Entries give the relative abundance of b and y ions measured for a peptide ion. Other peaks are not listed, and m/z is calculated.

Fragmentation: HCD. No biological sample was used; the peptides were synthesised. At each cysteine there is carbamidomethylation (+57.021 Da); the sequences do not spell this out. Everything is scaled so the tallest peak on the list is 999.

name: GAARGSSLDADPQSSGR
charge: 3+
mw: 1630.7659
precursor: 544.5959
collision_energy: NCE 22
ions:
  129.066: 11  # b2
  316.162: 999  # y6^2+
  319.172: 44  # y3
  356.204: 19  # b4
  373.675: 131  # y7^2+
  406.204: 103  # y4
  408.204: 192  # b9^2+
  409.194: 43  # y8^2+
  443.723: 174  # b10^2+
  466.707: 23  # y9^2+
  500.258: 26  # b6
  501.236: 496  # b11^2+
  534.263: 56  # y5
  587.290: 48  # b7
  610.281: 23  # y12^2+
  613.792: 33  # b13^2+
  631.316: 640  # y6
  657.308: 31  # b14^2+
  700.374: 103  # b8
  746.343: 113  # y7
  815.401: 96  # b9
  817.380: 66  # y8
  886.438: 72  # b10
  1001.465: 370  # b11

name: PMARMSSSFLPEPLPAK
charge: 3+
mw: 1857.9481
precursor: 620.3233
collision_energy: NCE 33
ions:
  147.113: 196  # y1
  218.150: 31  # y2
  263.173: 18  # y5^2+
  315.203: 727  # y3
  376.221: 299  # y7^2+
  381.175: 57  # b7^2+
  424.691: 145  # b8^2+
  428.287: 47  # y4
  432.763: 24  # y8^2+
  498.225: 90  # b9^2+
  525.340: 704  # y5
  554.768: 37  # b10^2+
  654.382: 73  # y6
  702.366: 30  # y13^2+
  751.435: 999  # y7
  761.343: 38  # b7
  815.935: 83  # y15^2+
  848.375: 331  # b8
  864.519: 66  # y8
  881.455: 58  # y16^2+
  995.444: 581  # b9
  1108.528: 234  # b10

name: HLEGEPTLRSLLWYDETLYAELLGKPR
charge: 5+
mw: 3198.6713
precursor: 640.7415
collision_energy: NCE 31
ions:
  175.119: 20  # y1
  251.150: 278  # b2
  272.172: 147  # y2
  285.690: 16  # y5^2+
  342.232: 21  # y6^2+
  380.193: 44  # b3
  400.267: 55  # y3
  406.753: 45  # y7^2+
  437.214: 12  # b4
  442.272: 122  # y8^2+
  457.288: 350  # y4
  517.275: 15  # b9^2+
  523.803: 389  # y9^2+
  560.791: 75  # b10^2+
  566.257: 134  # b5
  570.372: 191  # y5
  580.345: 241  # y10^2+
  617.333: 310  # b11^2+
  630.869: 225  # y11^2+
  647.323: 17  # b16^3+
  673.875: 999  # b12^2+
  683.456: 137  # y6
  695.390: 171  # y12^2+
  752.904: 560  # y13^2+
  766.915: 505  # b13^2+
  812.499: 152  # y7
  834.436: 171  # y14^2+
  848.446: 99  # b14^2+
  877.441: 16  # b8
  877.443: 16  # b22^3+
  883.536: 257  # y8
  905.960: 123  # b15^2+
  970.481: 65  # b16^2+
  1021.005: 19  # b17^2+
  1046.599: 216  # y9
  1159.683: 49  # y10
  1346.743: 20  # b12

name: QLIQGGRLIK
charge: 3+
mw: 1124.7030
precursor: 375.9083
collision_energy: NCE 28
ions:
  147.113: 999  # y1
  242.150: 120  # b2
  260.197: 143  # y2
  322.216: 501  # y6^2+
  355.234: 51  # b3
  386.245: 490  # y7^2+
  442.787: 323  # y8^2+
  490.306: 140  # b9^2+
  643.425: 676  # y6
  771.484: 463  # y7

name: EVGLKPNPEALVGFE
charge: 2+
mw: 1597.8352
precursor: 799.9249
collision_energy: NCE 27
ions:
  148.060: 310  # y1
  229.118: 69  # b2
  286.140: 55  # b3
  295.129: 463  # y2
  352.150: 222  # y3
  399.224: 85  # b4
  418.237: 17  # b8^2+
  451.219: 268  # y4
  482.759: 215  # b9^2+
  518.277: 999  # b10^2+
  527.319: 67  # b5
  564.303: 66  # y5
  574.819: 431  # b11^2+
  624.353: 127  # b12^2+
  635.340: 22  # y6
  652.864: 111  # b13^2+
  738.414: 82  # b7
  835.467: 12  # b8
  861.435: 53  # y8
  964.510: 101  # b9
  1035.547: 570  # b10
  1072.531: 47  # y10
  1148.631: 524  # b11
  1200.626: 60  # y11
  1247.699: 406  # b12
  1304.721: 295  # b13
  1370.731: 56  # y13
  1451.789: 19  # b14

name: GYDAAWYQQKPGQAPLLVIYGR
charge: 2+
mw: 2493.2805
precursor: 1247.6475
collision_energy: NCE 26
ions:
  175.119: 36  # y1
  232.140: 52  # y2
  395.204: 82  # y3
  478.193: 58  # b5
  508.288: 118  # y4
  607.356: 57  # y5
  664.273: 123  # b6
  720.440: 30  # y6
  827.336: 69  # b7
  834.483: 27  # y15^2+
  916.015: 143  # y16^2+
  930.577: 137  # y8
  955.394: 76  # b8
  1001.614: 122  # y9
  1009.055: 133  # y17^2+
  1044.573: 62  # y18^2+
  1080.092: 247  # y19^2+
  1083.453: 103  # b9
  1137.605: 58  # y20^2+
  1186.694: 36  # y11
  1211.548: 163  # b10
  1283.747: 999  # y12
  1411.842: 184  # y13
  1493.681: 47  # b13
  1539.901: 122  # y14
  1564.718: 50  # b14
  1667.959: 60  # y15
  1831.022: 57  # y16
  1987.007: 42  # b18

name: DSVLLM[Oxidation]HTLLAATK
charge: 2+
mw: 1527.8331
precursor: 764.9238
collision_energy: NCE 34
ions:
  147.113: 882  # y1
  203.066: 315  # b2
  248.160: 718  # y2
  302.135: 999  # b3
  319.198: 425  # y3
  390.235: 461  # y4
  415.219: 678  # b4
  427.758: 140  # y8^2+
  457.226: 23  # b8^2+
  501.276: 201  # y9^2+
  503.319: 218  # y5
  513.768: 68  # b9^2+
  528.303: 155  # b5
  557.818: 216  # y10^2+
  570.310: 59  # b10^2+
  614.360: 322  # y11^2+
  616.403: 228  # y6
  641.347: 32  # b12^2+
  663.894: 78  # y12^2+
  707.410: 102  # y13^2+
  717.451: 365  # y7
  812.397: 80  # b7
  854.509: 575  # y8
  913.445: 132  # b8
  1001.545: 325  # y9
  1026.529: 169  # b9
  1114.629: 216  # y10
  1139.613: 147  # b10
  1210.650: 78  # b11
  1227.713: 85  # y11
  1281.687: 53  # b12

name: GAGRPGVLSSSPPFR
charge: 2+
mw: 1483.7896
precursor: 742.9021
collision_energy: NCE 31
ions:
  129.066: 31  # b2
  175.119: 420  # y1
  342.188: 700  # b4
  516.293: 234  # y4
  572.311: 276  # y11^2+
  595.331: 34  # b7
  603.325: 73  # y5
  650.362: 72  # y12^2+
  678.873: 34  # y13^2+
  690.357: 109  # y6
  708.415: 22  # b8
  777.389: 156  # y7
  795.447: 26  # b9
  882.479: 34  # b10
  890.473: 233  # y8
  969.511: 403  # b11
  1046.563: 41  # y10
  1143.616: 999  # y11
  1310.685: 134  # b14

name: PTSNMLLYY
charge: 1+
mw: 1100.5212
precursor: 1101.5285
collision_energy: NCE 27
ions:
  199.108: 77  # b2
  286.140: 69  # b3
  345.145: 49  # y2
  400.183: 376  # b4
  458.229: 14  # y3
  531.223: 771  # b5
  644.307: 999  # b6
  757.391: 587  # b7
  816.396: 12  # y6
  903.428: 142  # y7
  920.455: 276  # b8